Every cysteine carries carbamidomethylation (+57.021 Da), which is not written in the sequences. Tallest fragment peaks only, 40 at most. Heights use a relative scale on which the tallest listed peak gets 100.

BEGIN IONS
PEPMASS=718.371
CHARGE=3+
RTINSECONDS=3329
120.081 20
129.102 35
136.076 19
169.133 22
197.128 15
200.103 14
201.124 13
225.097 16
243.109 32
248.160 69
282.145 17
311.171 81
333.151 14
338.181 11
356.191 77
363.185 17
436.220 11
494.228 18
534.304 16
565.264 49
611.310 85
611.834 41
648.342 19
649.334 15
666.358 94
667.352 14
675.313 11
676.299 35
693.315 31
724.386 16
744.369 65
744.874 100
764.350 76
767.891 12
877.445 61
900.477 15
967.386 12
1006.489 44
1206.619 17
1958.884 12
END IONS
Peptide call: QNLPVNPPSSLEIAQAMDTK, probability 0.99
Modifications: none
Elemental formula: C92H153N25O32S
Calculated mass: 2152.0834 Da
Matched intensity: 81%
Backbone bonds with an ion: 12 of 19
Observed mass: 2152.091 Da
Order not fixed by the main ion series: Q1-N2, P4-N6, P7-S9, S10-L11, T19-K20
Fragment assignments: 248.160 is y_2, 363.185 is y_3, 494.228 is y_4, 565.264 is y_5, 693.315 is y_6, 764.350 is y_7, 877.445 is y_8, 1006.489 is y_9, 1206.619 is y_11, 744.369 is y_14^2, 243.109 is b_2, 356.191 is b_3, 666.358 is b_6, 129.102 is y_1-18, 675.313 is y_6-18, 676.299 is y_6-17, 225.097 is b_2-18, 338.181 is b_3-18, 436.220 is b_4-17, 534.304 is b_5-18, 648.342 is b_6-18, 649.334 is b_6-17, 169.133 is internal-PV-28, 197.128 is internal-PV, 200.103 is internal-AQ, 201.124 is internal-SL, 282.145 is internal-PPS, 311.171 is internal-PVN, 744.874 is y_14^2 13C

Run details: The specimen is from Homo sapiens. Fragmentation = HCD.